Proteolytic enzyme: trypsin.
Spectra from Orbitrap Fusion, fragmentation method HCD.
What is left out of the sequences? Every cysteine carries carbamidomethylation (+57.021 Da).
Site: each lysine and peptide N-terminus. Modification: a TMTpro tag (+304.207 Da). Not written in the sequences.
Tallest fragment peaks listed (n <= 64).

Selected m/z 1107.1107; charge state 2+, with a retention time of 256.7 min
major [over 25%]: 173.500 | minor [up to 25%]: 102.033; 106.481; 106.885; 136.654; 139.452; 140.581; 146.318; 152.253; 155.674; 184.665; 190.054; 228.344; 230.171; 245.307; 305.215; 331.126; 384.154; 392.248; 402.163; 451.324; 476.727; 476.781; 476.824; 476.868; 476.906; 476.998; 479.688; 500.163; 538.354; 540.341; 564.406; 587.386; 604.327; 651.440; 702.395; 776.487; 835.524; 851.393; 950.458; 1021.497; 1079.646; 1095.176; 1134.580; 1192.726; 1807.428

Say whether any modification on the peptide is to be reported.
Nope.

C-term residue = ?
Lysine (K)

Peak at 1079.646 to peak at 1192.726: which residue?
The gap amounts to 113.080; the matching residue is leucine or isoleucine (L/I) at residue mass 113.084.

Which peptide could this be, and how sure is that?
SPDCSVALPFPSISK
Estimated confidence: near certain

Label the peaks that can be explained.
mz,ion
305.215,whole tag
392.248,b1+
451.324,y1+
538.354,y2+
604.327,b3+
651.440,y3+
835.524,y5+
851.393,b5+
950.458,b6+
1021.497,b7+
1079.646,y7+
1134.580,b8+
1192.726,y8+